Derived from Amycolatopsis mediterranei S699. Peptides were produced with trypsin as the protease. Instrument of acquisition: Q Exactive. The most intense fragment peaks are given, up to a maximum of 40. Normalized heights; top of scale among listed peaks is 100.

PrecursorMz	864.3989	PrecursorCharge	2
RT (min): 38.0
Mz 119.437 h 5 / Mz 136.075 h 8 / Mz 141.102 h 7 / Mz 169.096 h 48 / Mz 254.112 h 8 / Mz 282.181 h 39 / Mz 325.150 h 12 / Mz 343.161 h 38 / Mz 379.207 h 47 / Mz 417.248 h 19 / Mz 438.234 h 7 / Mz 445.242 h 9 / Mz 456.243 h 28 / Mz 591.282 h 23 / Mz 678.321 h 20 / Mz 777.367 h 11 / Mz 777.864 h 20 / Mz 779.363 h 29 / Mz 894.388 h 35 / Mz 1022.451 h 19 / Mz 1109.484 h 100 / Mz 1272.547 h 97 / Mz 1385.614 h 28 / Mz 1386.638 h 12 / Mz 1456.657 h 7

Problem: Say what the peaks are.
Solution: 136.08: Imm-Y, 141.10: int. PA-CO, 169.10: int. PA, 254.11: b3-H2O, 282.18: int. PAL, 325.15: b4-H2O, 343.16: b4, 379.21: y3, 438.23: b5-H2O, 445.24: int. PALY, 456.24: b5, 591.28: y5, 678.32: y6, 777.37: y14^2, 777.86: y14^2 iso1, 779.36: y7, 894.39: y8, 1022.45: y9, 1109.48: y10, 1272.55: y11, 1385.61: y12, 1456.66: y13

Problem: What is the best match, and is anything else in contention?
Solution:
* SSPALYSQDTSPDGFR | 99%

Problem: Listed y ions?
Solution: y3, y5, y6, y7, y8, y9, y10, y11, y12, y13 and y14.

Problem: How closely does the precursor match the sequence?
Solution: The deviation from the calculated m/z of 864.3972 is +2.0 ppm.

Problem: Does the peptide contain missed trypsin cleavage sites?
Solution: No, none.